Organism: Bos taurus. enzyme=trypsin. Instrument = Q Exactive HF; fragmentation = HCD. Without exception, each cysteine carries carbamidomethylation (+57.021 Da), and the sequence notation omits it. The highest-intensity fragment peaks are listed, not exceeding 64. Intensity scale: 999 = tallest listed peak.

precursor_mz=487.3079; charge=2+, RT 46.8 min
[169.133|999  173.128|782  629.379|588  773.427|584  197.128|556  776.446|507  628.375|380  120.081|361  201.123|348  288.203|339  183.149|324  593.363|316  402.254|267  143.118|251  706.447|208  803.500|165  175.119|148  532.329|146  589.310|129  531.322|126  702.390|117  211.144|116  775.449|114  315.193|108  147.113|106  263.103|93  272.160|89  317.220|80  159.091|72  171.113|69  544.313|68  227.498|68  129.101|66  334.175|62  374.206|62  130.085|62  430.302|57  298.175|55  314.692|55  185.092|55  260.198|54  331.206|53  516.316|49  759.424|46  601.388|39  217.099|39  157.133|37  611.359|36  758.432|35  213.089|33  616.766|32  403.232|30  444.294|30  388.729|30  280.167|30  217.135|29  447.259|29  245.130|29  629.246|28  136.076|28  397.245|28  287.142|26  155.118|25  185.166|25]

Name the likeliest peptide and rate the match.
GIPIYLGIK (confidence 0.99)

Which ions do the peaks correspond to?
y1-H2O at 129.101, y1-NH3 at 130.085, immonium Y at 136.076, a2 at 143.118, y1 at 147.113, b2 at 171.113, y2 at 260.198, y3 at 317.220, y7²⁺ at 402.254, y4 at 430.302, a5 at 516.316, b5 at 544.313, y5 at 593.363, y6 at 706.447, y7 at 803.500

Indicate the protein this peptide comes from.
Interleukin-1 (IL36G, F1MYY4), residues 69 to 77.

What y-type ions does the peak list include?
y1, y2, y3, y4, y5, y6 and y7.

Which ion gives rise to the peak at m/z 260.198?
The peak at m/z 260.198 belongs to y2, i.e. the last 2 residues (IK), charge 1+.

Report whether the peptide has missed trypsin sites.
No.